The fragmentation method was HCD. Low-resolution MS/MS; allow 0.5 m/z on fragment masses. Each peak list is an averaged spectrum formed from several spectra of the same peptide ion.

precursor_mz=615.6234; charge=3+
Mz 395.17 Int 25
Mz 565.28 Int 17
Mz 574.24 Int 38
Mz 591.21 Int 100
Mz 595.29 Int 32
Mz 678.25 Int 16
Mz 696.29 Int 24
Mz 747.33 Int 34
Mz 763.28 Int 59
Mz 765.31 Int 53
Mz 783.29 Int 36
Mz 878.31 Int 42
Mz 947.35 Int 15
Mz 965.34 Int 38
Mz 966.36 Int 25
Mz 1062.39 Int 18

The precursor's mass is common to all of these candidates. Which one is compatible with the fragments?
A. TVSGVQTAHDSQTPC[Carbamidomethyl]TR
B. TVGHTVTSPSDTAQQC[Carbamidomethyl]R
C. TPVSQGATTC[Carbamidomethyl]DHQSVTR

B
Ion matches (b and y): 0 for A, 9 for B and 0 for C.

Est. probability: 0.99
Peak identities:
395.17	b4
591.21	y4
595.29	b6
678.25	b7-H2O
696.29	b7
747.33	b15-H2O++ or b15-NH3++
763.28	y6
765.31	b8-H2O
783.29	b8
878.31	y7
947.35	y8-H2O
965.34	y8
966.36	y8 13C
1062.39	y9